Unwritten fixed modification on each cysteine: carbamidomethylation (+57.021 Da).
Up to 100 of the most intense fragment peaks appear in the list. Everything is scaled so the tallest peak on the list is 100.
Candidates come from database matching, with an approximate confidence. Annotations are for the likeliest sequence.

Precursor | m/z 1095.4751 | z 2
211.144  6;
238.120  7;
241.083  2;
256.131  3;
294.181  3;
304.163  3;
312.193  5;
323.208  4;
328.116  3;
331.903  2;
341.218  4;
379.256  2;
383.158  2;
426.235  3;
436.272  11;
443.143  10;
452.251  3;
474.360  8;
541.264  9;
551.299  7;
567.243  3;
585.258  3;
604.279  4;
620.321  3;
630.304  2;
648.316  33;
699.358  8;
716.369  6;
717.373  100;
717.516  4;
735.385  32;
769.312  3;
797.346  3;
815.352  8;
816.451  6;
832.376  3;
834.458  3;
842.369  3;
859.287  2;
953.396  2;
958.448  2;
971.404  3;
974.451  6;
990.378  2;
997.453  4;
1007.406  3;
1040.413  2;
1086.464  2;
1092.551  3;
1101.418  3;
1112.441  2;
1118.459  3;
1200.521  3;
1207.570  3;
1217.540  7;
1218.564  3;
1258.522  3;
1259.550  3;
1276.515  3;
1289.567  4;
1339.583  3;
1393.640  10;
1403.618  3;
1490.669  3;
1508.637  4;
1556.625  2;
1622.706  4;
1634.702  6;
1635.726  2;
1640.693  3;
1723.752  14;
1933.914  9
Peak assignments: 304.163 y2 +ER; 604.279 y5 +GNE; 832.376 y7 +DL; 974.451 y9 +AA; 1289.567 y11 +WE; 1403.618 y12 +N; 1490.669 y13 +S; 1634.702 y15 +GS; 328.116 b3 +PDD; 443.143 b4 +D; 815.352 y7-NH3; 769.312 b8-H2O; 1086.464 precursor-H2O^2+
Candidate: PDDDLGSSNWEAADLGNEER
Estimated confidence: strong, 90%
Formula: C89H132N26O39 | Monoisotopic mass: 2188.9145 Da | Share of listed intensity explained: 13% | Backbone bonds with an ion: 10 of 19 | Measured neutral mass: 2188.936 Da | Cleavage: one end was not made by the enzyme

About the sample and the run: The origin of the sample is Homo sapiens. The peptides result from digestion with trypsin. Instrument = Q Exactive HF-X. These are deconvoluted peaks, so an ion of higher charge, the precursor included, can appear at its 1+ m/z.